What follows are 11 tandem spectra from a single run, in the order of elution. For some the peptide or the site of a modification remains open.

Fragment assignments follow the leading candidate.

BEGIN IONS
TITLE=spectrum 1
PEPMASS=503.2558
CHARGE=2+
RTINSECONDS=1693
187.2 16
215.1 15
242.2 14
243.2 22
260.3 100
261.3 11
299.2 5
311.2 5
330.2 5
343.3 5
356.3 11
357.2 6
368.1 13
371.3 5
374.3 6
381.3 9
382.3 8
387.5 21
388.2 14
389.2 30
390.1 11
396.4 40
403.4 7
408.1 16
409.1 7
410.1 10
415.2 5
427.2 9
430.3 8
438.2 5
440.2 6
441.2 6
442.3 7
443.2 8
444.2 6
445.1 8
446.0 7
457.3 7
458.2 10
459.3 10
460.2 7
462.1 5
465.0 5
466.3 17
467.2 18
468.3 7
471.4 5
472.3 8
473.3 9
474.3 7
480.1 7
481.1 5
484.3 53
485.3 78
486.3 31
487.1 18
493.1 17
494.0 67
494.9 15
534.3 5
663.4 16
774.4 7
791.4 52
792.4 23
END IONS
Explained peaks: no assignments
Interpretation: not identified
Measured neutral mass: 1004.497 Da

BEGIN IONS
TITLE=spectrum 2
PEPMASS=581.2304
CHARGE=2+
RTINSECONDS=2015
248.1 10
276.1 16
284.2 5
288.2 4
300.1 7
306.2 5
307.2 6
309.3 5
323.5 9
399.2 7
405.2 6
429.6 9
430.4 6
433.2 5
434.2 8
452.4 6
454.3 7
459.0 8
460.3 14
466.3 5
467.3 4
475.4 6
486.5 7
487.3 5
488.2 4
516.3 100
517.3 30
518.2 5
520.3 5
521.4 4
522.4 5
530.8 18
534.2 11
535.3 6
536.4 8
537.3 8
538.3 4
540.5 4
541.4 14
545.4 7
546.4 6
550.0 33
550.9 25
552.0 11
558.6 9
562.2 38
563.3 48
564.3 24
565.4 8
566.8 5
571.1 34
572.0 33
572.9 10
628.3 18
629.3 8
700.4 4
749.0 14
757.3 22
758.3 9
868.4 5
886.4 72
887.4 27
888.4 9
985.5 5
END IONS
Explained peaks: 248.1 -> a2; 276.1 -> b2; 307.2 -> y2; 405.2 -> b3; 454.3 -> y3; 516.3 -> b4-H2O; 517.3 -> b4-H2O iso1; 530.8 -> y8++; 534.2 -> b4; 541.4 -> y4; 628.3 -> y5; 629.3 -> y5 iso1; 757.3 -> y6; 758.3 -> y6 iso1; 868.4 -> y7-H2O; 886.4 -> y7; 887.4 -> y7 iso1
Interpretation: TC(pam)EESSFC(cam)K (confidence 90%)
From protein: Neutral alpha-glucosidase AB (GANAB, Q14697) | Taxon: Homo sapiens | Measured neutral mass: 1160.446 Da

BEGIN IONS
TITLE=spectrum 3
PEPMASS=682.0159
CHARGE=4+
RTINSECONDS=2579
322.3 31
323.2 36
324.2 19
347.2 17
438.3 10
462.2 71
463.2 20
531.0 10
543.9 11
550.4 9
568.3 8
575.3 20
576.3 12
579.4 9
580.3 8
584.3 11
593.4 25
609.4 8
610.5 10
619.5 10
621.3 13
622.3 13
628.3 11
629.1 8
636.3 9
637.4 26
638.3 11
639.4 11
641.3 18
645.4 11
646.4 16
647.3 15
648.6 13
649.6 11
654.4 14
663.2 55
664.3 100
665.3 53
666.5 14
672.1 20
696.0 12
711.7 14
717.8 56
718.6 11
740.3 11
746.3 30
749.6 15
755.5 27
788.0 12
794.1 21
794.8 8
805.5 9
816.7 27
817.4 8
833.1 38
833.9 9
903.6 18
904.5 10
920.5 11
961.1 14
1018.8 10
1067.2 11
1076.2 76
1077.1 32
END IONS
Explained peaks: no assignments
Interpretation: no peptide assigned
Measured neutral mass: 2724.034 Da

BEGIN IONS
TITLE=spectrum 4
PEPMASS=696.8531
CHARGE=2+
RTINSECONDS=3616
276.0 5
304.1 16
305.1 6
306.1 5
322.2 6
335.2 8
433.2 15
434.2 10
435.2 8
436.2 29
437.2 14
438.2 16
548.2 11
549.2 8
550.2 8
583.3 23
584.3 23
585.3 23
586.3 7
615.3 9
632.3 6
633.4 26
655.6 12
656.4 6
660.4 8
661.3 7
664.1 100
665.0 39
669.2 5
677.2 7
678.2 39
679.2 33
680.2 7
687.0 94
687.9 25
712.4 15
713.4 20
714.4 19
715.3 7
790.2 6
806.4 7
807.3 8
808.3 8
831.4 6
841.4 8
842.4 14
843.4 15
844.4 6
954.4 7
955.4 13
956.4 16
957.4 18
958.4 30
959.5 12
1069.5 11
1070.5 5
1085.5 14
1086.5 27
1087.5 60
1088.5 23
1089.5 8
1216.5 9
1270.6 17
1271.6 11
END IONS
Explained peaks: 304.1 -> y2-H2O; 322.2 -> y2; 660.4 -> y5-H2O; 678.2 -> y5; 712.4 -> b5; 841.4 -> y6; 956.4 -> y7; 1216.5 -> y9-NH3
Interpretation: RYNDYKLDFR selected as M+3 (confidence 99%)
From protein: Serrate RNA effector molecule homolog (SRRT, Q9BXP5) | Taxon: Homo sapiens | Measured neutral mass: 1391.692 Da (M+3 peak)

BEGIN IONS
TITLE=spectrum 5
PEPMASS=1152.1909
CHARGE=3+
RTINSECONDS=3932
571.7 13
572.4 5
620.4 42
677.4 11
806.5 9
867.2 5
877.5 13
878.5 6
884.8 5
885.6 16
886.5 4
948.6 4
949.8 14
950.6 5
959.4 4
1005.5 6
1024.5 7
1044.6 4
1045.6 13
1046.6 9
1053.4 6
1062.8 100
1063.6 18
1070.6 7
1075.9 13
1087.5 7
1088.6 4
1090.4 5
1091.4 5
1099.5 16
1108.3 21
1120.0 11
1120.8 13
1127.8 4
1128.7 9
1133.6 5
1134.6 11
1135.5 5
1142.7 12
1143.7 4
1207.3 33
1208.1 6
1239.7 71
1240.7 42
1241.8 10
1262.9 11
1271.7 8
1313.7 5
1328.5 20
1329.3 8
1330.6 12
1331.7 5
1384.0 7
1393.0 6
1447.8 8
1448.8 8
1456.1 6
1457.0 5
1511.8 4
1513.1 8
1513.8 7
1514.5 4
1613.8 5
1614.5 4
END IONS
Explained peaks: 620.4 -> y12++; 677.4 -> y6; 806.5 -> y7; 877.5 -> y8; 878.5 -> y8 iso1; 948.6 -> y9; 949.8 -> y18++; 1024.5 -> b9-NH3; 1045.6 -> y10; 1046.6 -> y10 iso1; 1062.8 -> y20++; 1075.9 -> y30+++; 1108.3 -> b20++; 1120.0 -> y21++; 1128.7 -> b10; 1142.7 -> y11; 1143.7 -> y11 iso1; 1207.3 -> y23++; 1239.7 -> y12; 1240.7 -> y12 iso1; 1313.7 -> b12-NH3; 1328.5 -> y25++; 1330.6 -> b12; 1331.7 -> b12 iso1; 1511.8 -> y15; 1513.1 -> y28++
Interpretation: EVAENQQNQSSDPEEEKGSQPPPAAESQSSLR selected as M+1 (confidence 45%); or EVAENQQNQSSDPEEEKGSQ(deam)PPPAAESQSSLR (confidence 15%); or EVAENQQNQ(deam)SSDPEEEKGSQPPPAAESQSSLR (confidence 10%); or EVAENQQN(deam)QSSDPEEEKGSQPPPAAESQSSLR (confidence 5%)
Measured neutral mass: 3453.551 Da (M+1 peak)

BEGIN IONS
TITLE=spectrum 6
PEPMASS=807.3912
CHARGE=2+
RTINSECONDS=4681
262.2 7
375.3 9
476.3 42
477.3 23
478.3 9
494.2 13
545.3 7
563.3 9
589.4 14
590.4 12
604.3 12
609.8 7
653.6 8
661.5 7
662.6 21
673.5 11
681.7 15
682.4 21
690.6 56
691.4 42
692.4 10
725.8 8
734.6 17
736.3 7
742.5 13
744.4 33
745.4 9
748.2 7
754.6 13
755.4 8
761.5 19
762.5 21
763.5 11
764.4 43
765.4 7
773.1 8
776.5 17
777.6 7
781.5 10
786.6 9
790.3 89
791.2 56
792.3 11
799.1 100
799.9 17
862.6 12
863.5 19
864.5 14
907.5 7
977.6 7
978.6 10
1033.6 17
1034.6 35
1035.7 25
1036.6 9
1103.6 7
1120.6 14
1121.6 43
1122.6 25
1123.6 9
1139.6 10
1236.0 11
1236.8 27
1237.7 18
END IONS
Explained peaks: 262.2 -> y2; 375.3 -> y3; 476.3 -> y4; 563.3 -> b6-NH3; 589.4 -> y5; 673.5 -> y6-NH3; 690.6 -> y6 or y14++; 744.4 -> y7-NH3; 745.4 -> y7-NH3 iso1; 761.5 -> y7; 862.6 -> y8; 907.5 -> b10-NH3; 977.6 -> y9; 1034.6 -> y10; 1035.7 -> y10 iso1; 1103.6 -> y11-H2O; 1121.6 -> y11; 1122.6 -> y11 iso1
Interpretation: FSGSNSGN(deam)TATLTISR (confidence 75%); or FSGSN(deam)SGNTATLTISR (confidence 15%)
Positional isomers that this scan does not fully resolve.
Measured neutral mass: 1612.768 Da

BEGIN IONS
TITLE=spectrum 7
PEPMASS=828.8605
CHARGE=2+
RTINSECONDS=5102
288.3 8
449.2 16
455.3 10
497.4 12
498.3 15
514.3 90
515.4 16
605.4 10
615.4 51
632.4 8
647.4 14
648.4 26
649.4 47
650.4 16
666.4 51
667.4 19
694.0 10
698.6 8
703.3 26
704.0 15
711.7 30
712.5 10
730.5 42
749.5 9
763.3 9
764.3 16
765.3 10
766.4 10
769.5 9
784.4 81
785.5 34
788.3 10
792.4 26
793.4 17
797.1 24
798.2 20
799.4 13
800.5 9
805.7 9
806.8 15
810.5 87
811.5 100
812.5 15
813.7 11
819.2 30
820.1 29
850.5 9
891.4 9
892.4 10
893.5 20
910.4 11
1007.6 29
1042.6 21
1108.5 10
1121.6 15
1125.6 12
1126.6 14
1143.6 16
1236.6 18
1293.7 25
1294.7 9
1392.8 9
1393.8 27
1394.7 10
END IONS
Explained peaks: 288.3 -> y2; 497.4 -> y4-NH3; 514.3 -> y4; 515.4 -> y4 iso1; 615.4 -> y5; 632.4 -> b6-H2O; 647.4 -> y11++; 712.5 -> y6-H2O; 730.5 -> y6; 764.3 -> b7; 765.3 -> b7 iso1; 893.5 -> y7; 910.4 -> b8-NH3; 1007.6 -> y8; 1042.6 -> b9; 1121.6 -> y9; 1125.6 -> b10-H2O; 1126.6 -> b10-NH3; 1143.6 -> b10; 1236.6 -> y10; 1293.7 -> y11; 1294.7 -> y11 iso1
Interpretation: SFEGN(deam)NNYDTPELR (confidence 90%); or SFEGNN(deam)NYDTPELR (confidence 5%)
Positional isomers that this scan does not fully resolve.
From protein: Neuropilin-1 (NRP1, O14786) | Taxon: Homo sapiens | Measured neutral mass: 1655.706 Da

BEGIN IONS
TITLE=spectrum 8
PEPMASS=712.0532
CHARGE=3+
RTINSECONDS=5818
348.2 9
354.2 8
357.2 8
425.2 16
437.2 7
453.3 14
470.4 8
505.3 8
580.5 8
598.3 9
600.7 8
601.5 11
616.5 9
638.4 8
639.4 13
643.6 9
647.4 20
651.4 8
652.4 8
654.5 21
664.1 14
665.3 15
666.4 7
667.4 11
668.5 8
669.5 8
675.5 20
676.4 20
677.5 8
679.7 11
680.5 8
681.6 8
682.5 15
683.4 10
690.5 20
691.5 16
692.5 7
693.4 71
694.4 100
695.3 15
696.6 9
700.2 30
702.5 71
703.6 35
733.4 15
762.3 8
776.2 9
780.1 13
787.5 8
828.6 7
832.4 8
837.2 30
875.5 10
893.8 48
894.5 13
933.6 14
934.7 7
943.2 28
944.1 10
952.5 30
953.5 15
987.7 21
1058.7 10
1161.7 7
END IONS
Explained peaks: 348.2 -> b3; 505.3 -> y5; 600.7 -> b11++ or y12++; 651.4 -> b12++; 665.3 -> y13++; 676.4 -> b6; 677.5 -> b6 iso1; 733.4 -> y7; 780.1 -> y15++; 787.5 -> b7-H2O; 832.4 -> y8; 837.2 -> y16++; 893.8 -> y17++; 933.6 -> y9 or b8; 943.2 -> y18++
Interpretation: M(ox)TVINTEKPAVTVDIGSTIK selected as M+1 (confidence 99%)
From protein: ADAMTS-like protein 1 (ADAMTSL1, Q8N6G6) | Taxon: Homo sapiens | Measured neutral mass: 2133.138 Da (M+1 peak)

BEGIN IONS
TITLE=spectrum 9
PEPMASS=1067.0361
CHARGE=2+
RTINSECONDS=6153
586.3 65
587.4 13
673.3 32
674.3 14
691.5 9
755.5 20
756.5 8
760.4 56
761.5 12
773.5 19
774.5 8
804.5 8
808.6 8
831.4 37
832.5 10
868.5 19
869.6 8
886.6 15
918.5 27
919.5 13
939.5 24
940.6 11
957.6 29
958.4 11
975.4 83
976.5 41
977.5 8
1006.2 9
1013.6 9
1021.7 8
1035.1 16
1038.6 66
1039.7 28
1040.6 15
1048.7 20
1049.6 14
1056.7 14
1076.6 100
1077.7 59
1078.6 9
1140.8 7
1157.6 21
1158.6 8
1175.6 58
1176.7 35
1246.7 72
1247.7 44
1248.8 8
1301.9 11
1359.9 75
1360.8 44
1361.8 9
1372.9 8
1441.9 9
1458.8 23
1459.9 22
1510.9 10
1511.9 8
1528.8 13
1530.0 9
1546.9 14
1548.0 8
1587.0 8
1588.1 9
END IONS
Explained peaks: 586.3 -> y5; 587.4 -> y5 iso1; 673.3 -> y6; 674.3 -> b6; 755.5 -> b7-H2O; 760.4 -> y7; 761.5 -> y7 iso1; 773.5 -> b7; 774.5 -> b7 iso1; 831.4 -> y8; 832.5 -> y8 iso1; 868.5 -> b8-H2O; 886.6 -> b8; 918.5 -> y9; 919.5 -> y9 iso1; 939.5 -> b9-H2O; 957.6 -> b9; 958.4 -> b9 iso1; 975.4 -> y10; 976.5 -> y10 iso1; 1038.6 -> b10-H2O; 1039.7 -> b10-H2O iso1; 1056.7 -> b10; 1076.6 -> y11; 1077.7 -> y11 iso1; 1140.8 -> b11-NH3; 1157.6 -> b11 or y12-H2O; 1175.6 -> y12; 1176.7 -> y12 iso1; 1246.7 -> y13; 1247.7 -> y13 iso1; 1359.9 -> y14; 1360.8 -> y14 iso1; 1372.9 -> b14; 1458.8 -> y15; 1528.8 -> b16-H2O; 1530.0 -> b16-H2O iso1; 1546.9 -> b16; 1548.0 -> b16 iso1
Interpretation: TM(ox)SPIQVLAVTGSASSPEQGR selected as M+1 (confidence 75%); or TMSP(ox)IQVLAVTGSASSPEQGR selected as M+1 (confidence 20%)
Positional isomers that this scan does not fully resolve.
From protein: Filamin A-interacting protein 1-like (FILIP1L, Q4L180) | Taxon: Homo sapiens | Measured neutral mass: 2132.058 Da (M+1 peak)

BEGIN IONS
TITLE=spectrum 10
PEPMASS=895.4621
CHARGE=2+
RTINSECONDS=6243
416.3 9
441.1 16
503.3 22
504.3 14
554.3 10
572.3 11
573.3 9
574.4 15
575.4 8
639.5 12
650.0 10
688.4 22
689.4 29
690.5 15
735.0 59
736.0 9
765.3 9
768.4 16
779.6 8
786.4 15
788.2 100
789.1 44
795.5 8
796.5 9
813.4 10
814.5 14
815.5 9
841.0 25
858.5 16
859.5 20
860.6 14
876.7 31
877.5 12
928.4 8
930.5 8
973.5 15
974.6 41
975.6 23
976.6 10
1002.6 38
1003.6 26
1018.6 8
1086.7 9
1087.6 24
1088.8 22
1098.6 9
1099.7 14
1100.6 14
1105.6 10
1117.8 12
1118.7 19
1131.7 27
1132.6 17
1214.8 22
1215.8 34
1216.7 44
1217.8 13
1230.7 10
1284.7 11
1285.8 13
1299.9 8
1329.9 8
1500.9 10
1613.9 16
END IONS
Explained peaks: 554.3 -> b5-H2O; 572.3 -> b5; 796.5 -> y6-H2O; 814.5 -> y6; 974.6 -> y7; 1216.7 -> b10; 1329.9 -> y10-NH3; 1500.9 -> b12
Interpretation: EVLTEDKC(cam)LQRQNR selected as M+1 (confidence 60%); or PAIEYALRSVEGNGTGR (confidence 5%)
More than one peptide fits the precursor and some of the fragments.
Measured neutral mass: 1788.910 Da (M+1 peak)

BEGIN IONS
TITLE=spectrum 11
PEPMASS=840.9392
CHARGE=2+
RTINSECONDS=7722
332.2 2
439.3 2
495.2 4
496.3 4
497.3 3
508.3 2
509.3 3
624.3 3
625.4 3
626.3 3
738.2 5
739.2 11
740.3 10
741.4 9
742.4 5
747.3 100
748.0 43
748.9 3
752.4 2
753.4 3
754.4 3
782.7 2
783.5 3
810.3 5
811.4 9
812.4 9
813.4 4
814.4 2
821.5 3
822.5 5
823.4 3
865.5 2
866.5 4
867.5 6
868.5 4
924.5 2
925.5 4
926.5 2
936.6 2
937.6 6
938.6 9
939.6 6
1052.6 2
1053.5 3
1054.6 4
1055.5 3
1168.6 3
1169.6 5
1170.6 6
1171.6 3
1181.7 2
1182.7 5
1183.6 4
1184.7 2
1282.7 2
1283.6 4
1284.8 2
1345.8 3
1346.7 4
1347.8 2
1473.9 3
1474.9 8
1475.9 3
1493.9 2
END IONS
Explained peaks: 439.3 -> b4; 496.3 -> b5; 625.4 -> b6; 739.2 -> y13-H2O++; 754.4 -> b7; 812.4 -> y14++; 867.5 -> b8; 868.5 -> b8 iso1; 936.6 -> a9
Interpretation: GKPRGEEIPTQKPDQ selected as M+1 (confidence 99%)
From protein: cGMP-inhibited 3',5'-cyclic phosphodiesterase 3A (PDE3A, Q14432) | Taxon: Homo sapiens | Measured neutral mass: 1679.864 Da (M+1 peak)

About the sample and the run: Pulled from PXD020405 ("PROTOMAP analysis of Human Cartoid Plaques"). Species: Homo sapiens. Recorded for this sample: material: carotid atherosclerotic plaque tissue; clinical group: carotid atherosclerosis; method: SDS-PAGE in-gel tryptic digest, label-free LC-MS/MS; fraction: gel band 5. The digesting enzyme was trypsin. Fragmented using CID. The fragment scans are low resolution (about ±0.5 m/z).